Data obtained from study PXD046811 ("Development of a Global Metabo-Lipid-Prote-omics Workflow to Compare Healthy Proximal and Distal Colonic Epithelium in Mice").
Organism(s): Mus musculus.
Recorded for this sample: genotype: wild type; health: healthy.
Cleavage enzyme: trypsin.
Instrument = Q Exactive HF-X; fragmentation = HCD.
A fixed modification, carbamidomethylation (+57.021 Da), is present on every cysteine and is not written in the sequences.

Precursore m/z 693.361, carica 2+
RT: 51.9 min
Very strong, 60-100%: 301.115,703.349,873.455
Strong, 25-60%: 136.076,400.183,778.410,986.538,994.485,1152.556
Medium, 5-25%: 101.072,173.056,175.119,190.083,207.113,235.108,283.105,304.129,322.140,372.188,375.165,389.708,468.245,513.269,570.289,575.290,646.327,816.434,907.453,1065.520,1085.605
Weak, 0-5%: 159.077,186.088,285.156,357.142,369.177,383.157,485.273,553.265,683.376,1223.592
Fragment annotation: 101.072 (imm. Q), 173.056 (b2), 175.119 (y1), 186.088 (int. GQ), 283.105 (b3-H2O), 285.156 (int. GQV), 301.115 (b3), 372.188 (a4), 383.157 (b4-NH3), 400.183 (b4), 485.273 (a5), 513.269 (b5), 553.265 (b6-NH3), 570.289 (b6), 575.290 (y5), 646.327 (y6), 683.376 (b7), 703.349 (y7), 816.434 (y8), 873.455 (y9), 986.538 (y10), 1085.605 (y11)
Peptide call: DGQVIGIGAGQQSR
Posterior probability: 99%
Mods: none; Chemical formula: C56H96N20O21; Explained intensity: 65%; Bonds covered: 9 of 13; Observed mass: 1384.707 Da; Residues the ladder does not order: D1-G2, G10-S13
Another precursor seems to contribute: YASASEPTEIYR, 2+, precursor 693.83. Ions: 235.108 (b2), 322.140 (b3), 778.410 (y6), 907.453 (y7), 994.485 (y8), 1065.520 (y9), 1152.556 (y10), 1223.592 (y11)